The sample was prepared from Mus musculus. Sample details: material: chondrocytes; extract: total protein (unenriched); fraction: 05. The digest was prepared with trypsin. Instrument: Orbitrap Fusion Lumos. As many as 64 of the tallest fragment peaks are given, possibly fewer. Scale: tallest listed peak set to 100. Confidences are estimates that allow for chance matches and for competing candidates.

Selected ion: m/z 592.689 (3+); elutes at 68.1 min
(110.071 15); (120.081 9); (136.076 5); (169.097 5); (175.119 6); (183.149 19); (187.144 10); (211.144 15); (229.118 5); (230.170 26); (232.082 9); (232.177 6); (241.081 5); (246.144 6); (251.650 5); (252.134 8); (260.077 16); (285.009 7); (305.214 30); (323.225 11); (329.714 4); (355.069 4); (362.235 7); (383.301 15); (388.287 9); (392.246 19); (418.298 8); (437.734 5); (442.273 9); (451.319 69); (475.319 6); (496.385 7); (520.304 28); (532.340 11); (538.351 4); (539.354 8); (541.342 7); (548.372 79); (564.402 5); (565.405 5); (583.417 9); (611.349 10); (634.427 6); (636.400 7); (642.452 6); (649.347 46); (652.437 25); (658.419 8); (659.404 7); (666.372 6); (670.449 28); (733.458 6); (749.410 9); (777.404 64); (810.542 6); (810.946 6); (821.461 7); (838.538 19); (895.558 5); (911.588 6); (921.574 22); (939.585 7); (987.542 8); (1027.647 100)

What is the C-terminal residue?
K, that is, lysine.

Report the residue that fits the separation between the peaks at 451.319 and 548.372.
gap=97.053; residue=proline (P); residue mass=97.053

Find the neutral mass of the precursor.
1775.045 Da, i.e. (m/z − 1.00728) × 3.

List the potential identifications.
[TMTpro]-SQEQPLLQPK[TMTpro] (0.99)

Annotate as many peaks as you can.
- 305.214: intact tag
- 392.246: b1
- 451.319: y1
- 520.304: b2
- 548.372: y2
- 649.347: b3
- 658.419: y3-H2O
- 659.404: y3-NH3
- 749.410: a4
- 777.404: b4
- 987.542: b6

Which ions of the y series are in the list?
y1 and y2.

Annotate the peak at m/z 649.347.
m/z 649.347 is identified as b3, representing the first 3 residues (SQE), charge 1+.

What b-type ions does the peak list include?
b1, b2, b3, b4 and b6.